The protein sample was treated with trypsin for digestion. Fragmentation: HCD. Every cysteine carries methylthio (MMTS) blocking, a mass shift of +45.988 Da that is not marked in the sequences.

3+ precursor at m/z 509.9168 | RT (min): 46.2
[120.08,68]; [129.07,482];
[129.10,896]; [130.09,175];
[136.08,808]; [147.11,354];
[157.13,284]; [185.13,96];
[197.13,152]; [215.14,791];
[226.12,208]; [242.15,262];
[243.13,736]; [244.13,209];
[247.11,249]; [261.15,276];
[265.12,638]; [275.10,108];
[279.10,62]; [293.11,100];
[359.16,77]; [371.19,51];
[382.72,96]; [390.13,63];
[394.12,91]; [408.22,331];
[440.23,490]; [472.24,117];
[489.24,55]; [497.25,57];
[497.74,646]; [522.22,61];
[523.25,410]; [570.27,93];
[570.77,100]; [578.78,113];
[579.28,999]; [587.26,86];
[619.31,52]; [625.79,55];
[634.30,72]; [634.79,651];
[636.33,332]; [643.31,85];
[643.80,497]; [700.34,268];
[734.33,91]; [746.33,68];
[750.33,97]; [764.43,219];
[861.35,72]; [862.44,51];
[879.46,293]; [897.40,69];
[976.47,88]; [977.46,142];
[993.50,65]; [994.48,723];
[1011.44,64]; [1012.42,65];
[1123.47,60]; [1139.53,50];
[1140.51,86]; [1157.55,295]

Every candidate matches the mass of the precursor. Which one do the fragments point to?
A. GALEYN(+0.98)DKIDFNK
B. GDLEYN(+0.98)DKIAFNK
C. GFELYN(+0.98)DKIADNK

Pick A, GALEYN(+0.98)DKIDFNK.

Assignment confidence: 99%
Ion assignments: 120.08: imm(F) | 129.07: b2+ | 129.10: y1-H2O+ | 130.09: y1-NH3+ | 136.08: imm(Y) | 147.11: y1+ | 157.13: internal-AL-CO | 185.13: internal-AL | 215.14: internal-LE-CO | 242.15: b3+ | 243.13: internal-LE | 244.13: y2-NH3+ | 261.15: y2+ | 265.12: internal-EY-CO | 275.10: internal-EY-H2O | 279.10: internal-YN(+0.98) | 293.11: internal-EY | 359.16: internal-N(+0.98)DK | 371.19: b4+ | 382.72: y6++ | 394.12: internal-YN(+0.98)D | 408.22: y3+ | 440.23: y7++ | 472.24: internal-N(+0.98)DKI | 489.24: y8-NH3++ | 497.74: y8++ | 523.25: y4+ | 570.27: y9-H2O++ | 570.77: y9-NH3++ | 579.28: y9++ | 619.31: y5-NH3+ | 625.79: b11-NH3++ | 634.79: y10-H2O++ | 636.33: y5+ | 643.80: y10++ | 700.34: y11++ | 764.43: y6+ | 879.46: y7+ | 976.47: y8-H2O+ | 977.46: y8-NH3+ | 994.48: y8+ | 1139.53: y9-H2O+ | 1157.55: y9+